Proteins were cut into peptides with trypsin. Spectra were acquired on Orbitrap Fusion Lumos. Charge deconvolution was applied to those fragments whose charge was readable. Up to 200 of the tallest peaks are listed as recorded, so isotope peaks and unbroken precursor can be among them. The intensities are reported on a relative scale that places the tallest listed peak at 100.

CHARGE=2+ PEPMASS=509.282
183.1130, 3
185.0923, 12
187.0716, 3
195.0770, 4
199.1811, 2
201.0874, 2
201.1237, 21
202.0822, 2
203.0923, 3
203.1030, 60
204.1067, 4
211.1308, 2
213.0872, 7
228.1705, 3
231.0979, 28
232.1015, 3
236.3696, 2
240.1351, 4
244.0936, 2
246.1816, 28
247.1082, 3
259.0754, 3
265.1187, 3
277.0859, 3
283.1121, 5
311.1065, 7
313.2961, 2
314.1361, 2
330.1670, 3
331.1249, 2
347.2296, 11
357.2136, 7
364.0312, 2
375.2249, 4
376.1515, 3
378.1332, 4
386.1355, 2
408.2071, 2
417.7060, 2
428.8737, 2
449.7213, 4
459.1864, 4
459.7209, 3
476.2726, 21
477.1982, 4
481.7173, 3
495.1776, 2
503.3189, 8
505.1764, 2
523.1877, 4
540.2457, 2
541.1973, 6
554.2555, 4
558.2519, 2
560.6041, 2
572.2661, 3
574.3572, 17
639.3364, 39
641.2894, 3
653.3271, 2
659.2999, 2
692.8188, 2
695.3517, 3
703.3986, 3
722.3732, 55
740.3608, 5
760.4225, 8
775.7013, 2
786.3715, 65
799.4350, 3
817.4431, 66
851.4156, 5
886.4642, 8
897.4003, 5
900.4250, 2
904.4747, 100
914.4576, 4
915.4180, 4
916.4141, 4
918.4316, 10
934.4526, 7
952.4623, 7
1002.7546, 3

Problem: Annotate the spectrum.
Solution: 183.1130 = b2-H2O, 201.1237 = b2, 202.0822 = internal-SGG, 228.1705 = y2-H2O, 240.1351 = b3-H2O, 244.0936 = internal-GGE, 246.1816 = y2, 331.1249 = internal-SGGE, 347.2296 = y3, 357.2136 = internal-GVTV, 503.3189 = y5, 554.2555 = b7-H2O, 572.2661 = b7, 574.3572 = y6, 653.3271 = b8-H2O, 703.3986 = y7, 760.4225 = y8, 799.4350 = y9-H2O, 817.4431 = y9, 886.4642 = y10-H2O, 904.4747 = y10

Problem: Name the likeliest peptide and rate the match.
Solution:
* ISGGEAGVTVK	firm

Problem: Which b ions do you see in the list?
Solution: b2 and b7.